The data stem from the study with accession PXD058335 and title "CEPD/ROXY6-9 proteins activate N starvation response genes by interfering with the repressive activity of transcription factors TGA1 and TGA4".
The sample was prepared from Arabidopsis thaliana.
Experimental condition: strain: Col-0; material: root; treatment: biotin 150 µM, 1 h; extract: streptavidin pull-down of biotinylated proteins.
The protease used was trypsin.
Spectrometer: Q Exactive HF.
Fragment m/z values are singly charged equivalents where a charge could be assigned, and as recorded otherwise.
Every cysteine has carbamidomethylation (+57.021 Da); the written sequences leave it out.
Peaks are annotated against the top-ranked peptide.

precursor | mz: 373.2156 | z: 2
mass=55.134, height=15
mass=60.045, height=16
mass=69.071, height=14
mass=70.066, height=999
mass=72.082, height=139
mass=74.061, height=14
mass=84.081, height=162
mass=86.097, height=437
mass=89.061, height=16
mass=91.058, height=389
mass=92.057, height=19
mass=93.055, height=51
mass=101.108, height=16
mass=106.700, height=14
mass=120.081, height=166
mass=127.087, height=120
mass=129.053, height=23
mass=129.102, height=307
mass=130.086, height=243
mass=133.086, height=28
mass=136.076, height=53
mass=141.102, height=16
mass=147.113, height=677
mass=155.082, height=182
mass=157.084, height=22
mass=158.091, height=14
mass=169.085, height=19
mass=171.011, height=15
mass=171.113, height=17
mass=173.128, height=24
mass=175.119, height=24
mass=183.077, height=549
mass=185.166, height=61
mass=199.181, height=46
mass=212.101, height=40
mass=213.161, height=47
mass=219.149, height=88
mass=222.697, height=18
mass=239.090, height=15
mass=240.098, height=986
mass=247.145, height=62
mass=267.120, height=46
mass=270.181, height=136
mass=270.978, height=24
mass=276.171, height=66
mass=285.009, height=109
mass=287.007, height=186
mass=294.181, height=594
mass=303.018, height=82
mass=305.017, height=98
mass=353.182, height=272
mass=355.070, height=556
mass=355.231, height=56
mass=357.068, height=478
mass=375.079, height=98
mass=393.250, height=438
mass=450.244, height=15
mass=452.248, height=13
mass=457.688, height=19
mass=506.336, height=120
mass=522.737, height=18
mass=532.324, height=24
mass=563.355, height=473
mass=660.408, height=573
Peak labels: y1 +K at 147.113; y2 +F at 294.181; y3 +V at 393.250; y4 +L at 506.336; y5 +G at 563.355; y6 +P at 660.408; b2 +(+27.99)-GP at 183.077; b3 +G at 240.098; b4 +L at 353.182; b5 +V at 452.248; y1-H2O at 129.102; y1-NH3 at 130.086; y2-H2O at 276.171; a2 at 155.082; a3 at 212.101; internal GL at 171.113; internal LV-CO at 185.166; internal LV at 213.161; internal VF-CO at 219.149; internal VF at 247.145; internal GLV at 270.181; imm P at 70.066; imm V at 72.082; imm K-NH3 at 84.081; imm L/I at 86.097; imm K at 101.108; imm F at 120.081
Sequence: (+27.99)-GPGLVFK (prob. 90%)
Molecular formula: C36H56N8O9
Precursor error: -0.5 ppm
Bond coverage: 6 of 6
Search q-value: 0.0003
Observed mass: 744.417 Da